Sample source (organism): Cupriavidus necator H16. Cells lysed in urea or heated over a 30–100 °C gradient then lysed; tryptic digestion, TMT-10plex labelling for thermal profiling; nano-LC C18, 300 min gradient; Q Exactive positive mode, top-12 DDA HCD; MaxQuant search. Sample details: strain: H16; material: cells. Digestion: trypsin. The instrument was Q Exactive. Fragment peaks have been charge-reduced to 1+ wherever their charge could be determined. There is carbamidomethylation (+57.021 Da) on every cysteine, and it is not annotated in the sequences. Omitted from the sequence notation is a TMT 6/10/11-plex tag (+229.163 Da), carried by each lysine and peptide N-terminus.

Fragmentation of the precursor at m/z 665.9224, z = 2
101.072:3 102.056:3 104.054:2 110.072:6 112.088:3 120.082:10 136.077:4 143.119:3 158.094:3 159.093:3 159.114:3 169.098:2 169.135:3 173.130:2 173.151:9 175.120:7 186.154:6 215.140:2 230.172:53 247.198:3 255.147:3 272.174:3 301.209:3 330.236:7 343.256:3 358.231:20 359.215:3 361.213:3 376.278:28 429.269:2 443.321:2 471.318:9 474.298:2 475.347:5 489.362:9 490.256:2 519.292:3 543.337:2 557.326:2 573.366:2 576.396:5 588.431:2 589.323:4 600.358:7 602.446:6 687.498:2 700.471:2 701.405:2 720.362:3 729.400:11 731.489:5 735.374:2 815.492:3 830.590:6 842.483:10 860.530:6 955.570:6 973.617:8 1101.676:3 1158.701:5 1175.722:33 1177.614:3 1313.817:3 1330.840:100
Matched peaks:
* 376.28 = y1
* 489.36 = y2
* 359.22 = b1
* 543.34 = b3
* 842.48 = b6
* 955.57 = b7
* 1330.84 = parent
* 102.06 = immonium E
* 230.17 = tag ion
ID: EALVEALK, 0.65 / none of these, 0.35